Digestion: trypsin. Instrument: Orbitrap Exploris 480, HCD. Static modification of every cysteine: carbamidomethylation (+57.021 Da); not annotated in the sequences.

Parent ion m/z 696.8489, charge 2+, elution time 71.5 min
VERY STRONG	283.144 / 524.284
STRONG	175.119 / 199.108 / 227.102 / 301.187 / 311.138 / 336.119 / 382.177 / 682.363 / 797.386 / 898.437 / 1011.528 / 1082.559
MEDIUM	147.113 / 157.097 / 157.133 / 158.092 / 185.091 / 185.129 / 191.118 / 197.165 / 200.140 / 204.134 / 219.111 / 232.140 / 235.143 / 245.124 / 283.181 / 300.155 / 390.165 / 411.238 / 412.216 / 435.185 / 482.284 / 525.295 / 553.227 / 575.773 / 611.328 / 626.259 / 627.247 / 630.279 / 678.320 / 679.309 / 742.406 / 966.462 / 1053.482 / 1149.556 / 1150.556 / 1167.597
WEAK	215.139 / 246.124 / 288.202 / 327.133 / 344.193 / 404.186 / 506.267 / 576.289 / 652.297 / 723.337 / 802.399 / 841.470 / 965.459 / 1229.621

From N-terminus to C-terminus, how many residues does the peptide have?
12 amino acid residues.

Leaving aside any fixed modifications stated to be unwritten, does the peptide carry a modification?
None to report.

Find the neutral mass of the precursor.
The value is 1391.683 Da, the product of (m/z − 1.00728) and 2.

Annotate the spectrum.
y_1 +R 175.119; y_2 +L 288.202; y_4 +GH 482.284; y_5 +E 611.328; y_6 +A 682.363; y_7 +D 797.386; y_8 +T 898.437; y_9 +L 1011.528; y_9++ 506.267; y_10 +A 1082.559; y_11 +F 1229.621; b_2 +YF 311.138; b_3 +A 382.177; y_1-NH3 158.092; a_2 283.144; internal-AL-CO 157.133; internal-AL 185.129; internal-FA-CO 191.118; internal-LT 215.139; internal-FA 219.111

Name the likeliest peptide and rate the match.
YFALTDAEGHLR 99%

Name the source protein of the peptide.
Glycine--tRNA ligase beta subunit (glyS, Q1LR94), residues 300 to 311.

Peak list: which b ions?
b2 and b3.

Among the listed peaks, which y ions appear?
y1, y2, y4, y5, y6, y7, y8, y9, y10 and y11.